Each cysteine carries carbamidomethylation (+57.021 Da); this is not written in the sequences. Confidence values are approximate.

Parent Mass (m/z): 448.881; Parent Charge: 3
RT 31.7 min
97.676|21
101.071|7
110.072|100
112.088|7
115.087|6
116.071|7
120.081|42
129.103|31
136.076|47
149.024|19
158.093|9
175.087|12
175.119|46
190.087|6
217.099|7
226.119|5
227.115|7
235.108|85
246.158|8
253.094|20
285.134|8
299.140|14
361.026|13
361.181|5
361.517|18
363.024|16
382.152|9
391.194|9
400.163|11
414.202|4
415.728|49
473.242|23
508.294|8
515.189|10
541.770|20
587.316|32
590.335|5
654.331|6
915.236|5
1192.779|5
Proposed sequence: DFHDSRPVSER, almost certain
Matched intensity: 65% | Bonds covered: 6 of 10 | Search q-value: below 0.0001 | Organism: Leishmania tarentolae | Order taken from the database: D1-F2, S5-R6, P7-V8, S9-E10
Labelled peaks:
97.676|21 "unassigned"
101.071|7 "unassigned"
110.072|100 "Imm-H"
112.088|7 "Imm-R-NH3"
115.087|6 "unassigned"
116.071|7 "unassigned"
120.081|42 "Imm-F"
129.103|31 "unassigned"
136.076|47 "unassigned"
149.024|19 "unassigned"
158.093|9 "y1-NH3"
175.087|12 "unassigned"
175.119|46 "y1"
190.087|6 "unassigned"
217.099|7 "unassigned"
226.119|5 "unassigned"
227.115|7 "unassigned"
235.108|85 "a2"
246.158|8 "unassigned"
253.094|20 "int. HD"
285.134|8 "int. FH"
299.140|14 "unassigned"
361.026|13 "unassigned"
361.181|5 "unassigned"
361.517|18 "y9³⁺"
363.024|16 "unassigned"
382.152|9 "b3-H2O"
391.194|9 "y3"
400.163|11 "b3"
414.202|4 "unassigned"
415.728|49 "y7²⁺"
473.242|23 "y8²⁺"
508.294|8 "unassigned"
515.189|10 "b4"
541.770|20 "y9²⁺"
587.316|32 "y5"
590.335|5 "unassigned"
654.331|6 "unassigned"
915.236|5 "unassigned"
1192.779|5 "unassigned"

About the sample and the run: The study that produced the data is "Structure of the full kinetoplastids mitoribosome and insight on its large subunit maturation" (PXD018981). Organisms in this study: Leishmania tarentolae and Trypanosoma cruzi cruzi. The digesting enzyme was trypsin. The instrument in this experiment was Q Exactive; ions were fragmented by HCD.